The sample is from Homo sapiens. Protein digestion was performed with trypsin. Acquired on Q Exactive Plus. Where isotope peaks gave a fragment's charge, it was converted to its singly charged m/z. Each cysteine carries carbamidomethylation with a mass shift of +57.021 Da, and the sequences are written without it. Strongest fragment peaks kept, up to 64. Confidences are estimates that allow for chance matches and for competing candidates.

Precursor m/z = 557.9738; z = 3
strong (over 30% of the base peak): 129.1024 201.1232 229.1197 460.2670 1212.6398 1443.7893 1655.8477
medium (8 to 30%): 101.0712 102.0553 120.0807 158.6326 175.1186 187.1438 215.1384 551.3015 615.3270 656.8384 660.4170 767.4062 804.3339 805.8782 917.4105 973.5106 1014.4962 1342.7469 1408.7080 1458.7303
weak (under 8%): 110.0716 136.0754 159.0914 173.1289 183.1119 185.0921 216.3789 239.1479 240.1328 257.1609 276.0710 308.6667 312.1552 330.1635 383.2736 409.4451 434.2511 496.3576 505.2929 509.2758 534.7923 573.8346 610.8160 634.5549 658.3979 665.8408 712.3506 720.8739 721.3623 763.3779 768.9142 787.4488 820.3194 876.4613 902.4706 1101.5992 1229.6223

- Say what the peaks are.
    175.1186 y1
  460.2670 y3
  658.3979 y5
  787.4488 y6
  902.4706 y7
  973.5106 y8
  1101.5992 y9
  551.3015 y9^2+
  615.3270 y10^2+
  1342.7469 y11
  1443.7893 y12
  229.1197 b2
  330.1635 b3
  1014.4962 b9
  1212.6398 b11
  257.1609 y2-17
  312.1552 b3-18
  201.1232 a2
  187.1438 int. LT-28
  215.1384 int. LT
  101.0712 imm(Q)
  102.0553 imm(E)
  159.0914 imm(W)

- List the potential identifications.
  DLTIQKADEVVWVR
Reliability: near certain

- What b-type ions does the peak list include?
  b2, b3, b9 and b11.